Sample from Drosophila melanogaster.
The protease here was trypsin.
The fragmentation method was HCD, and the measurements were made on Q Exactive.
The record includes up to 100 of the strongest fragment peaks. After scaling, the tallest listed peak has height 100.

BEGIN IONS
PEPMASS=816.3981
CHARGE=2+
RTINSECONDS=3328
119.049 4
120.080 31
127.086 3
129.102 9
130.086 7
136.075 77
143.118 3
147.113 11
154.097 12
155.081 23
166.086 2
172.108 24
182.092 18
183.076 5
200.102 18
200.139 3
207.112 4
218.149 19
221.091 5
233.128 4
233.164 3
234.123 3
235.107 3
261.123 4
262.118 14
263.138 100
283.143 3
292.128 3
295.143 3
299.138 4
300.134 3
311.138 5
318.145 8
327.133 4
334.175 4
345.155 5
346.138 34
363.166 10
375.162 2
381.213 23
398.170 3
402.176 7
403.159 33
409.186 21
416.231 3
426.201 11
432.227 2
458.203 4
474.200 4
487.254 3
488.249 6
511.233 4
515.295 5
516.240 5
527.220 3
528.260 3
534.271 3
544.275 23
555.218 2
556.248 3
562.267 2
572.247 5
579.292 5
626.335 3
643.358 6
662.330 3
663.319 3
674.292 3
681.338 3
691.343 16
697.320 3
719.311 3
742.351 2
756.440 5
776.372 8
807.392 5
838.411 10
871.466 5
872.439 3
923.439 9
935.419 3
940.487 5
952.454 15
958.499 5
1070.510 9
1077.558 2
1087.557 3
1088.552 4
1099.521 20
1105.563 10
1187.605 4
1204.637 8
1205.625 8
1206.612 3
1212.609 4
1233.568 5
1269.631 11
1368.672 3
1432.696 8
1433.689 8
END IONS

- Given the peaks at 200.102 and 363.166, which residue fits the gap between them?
  Gap 163.064: tyrosine (Y), residue mass 163.063.

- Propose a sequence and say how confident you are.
  QAYGLFNFFYYAK
Probability: 99%
Could also be: nothing close

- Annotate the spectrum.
  136.075 is imm. Y, 346.138 is b3-NH3, 403.159 is b4-NH3, 120.080 is imm. F, 172.108 is a2, 381.213 is y3, 544.275 is y4, 409.186 is int(FNF), 1099.521 is y8, 218.149 is y2, 182.092 is b2-H2O, 200.102 is b2, 691.343 is y5, 952.454 is y7, 262.118 is int(FN), 147.113 is y1, 1269.631 is y10, 838.411 is y6, 363.166 is b3, 1070.510 is b9-H2O, 923.439 is b8-H2O, 129.102 is y1-H2O, 1433.689 is y11 isotope, 776.372 is b7-H2O, 1432.696 is y11, 402.176 is b4-H2O, 130.086 is y1-NH3, 183.076 is b2-NH3, 1233.568 is b10-H2O, 516.240 is b5-NH3, 572.247 is int(NFFY), 221.091 is int(YG), 311.138 is int(FY), 345.155 is b3-H2O, 807.392 is parent-H2O(2+), 334.175 is int(YGL), 299.138 is int(YY-CO), 207.112 is int(AY-CO), 327.133 is int(YY), 458.203 is int(FFY), 474.200 is int(FYY), 1212.609 is y9, 292.128 is int(AYG), 200.139 is y2-H2O, 235.107 is int(AY), 295.143 is int(FF), 234.123 is int(FN-CO), 662.330 is b6-H2O, 283.143 is int(FY-CO), 398.170 is int(YYA), 663.319 is b6-NH3, 432.227 is int(GLFN)

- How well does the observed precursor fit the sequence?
  That is an error of -0.2 ppm, since the calculated m/z is 816.3983.

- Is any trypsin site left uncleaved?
  Missed cleavages: none.

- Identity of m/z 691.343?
  Ion y5 is the peak at m/z 691.343: the last 5 residues (FYYAK), charge 1+.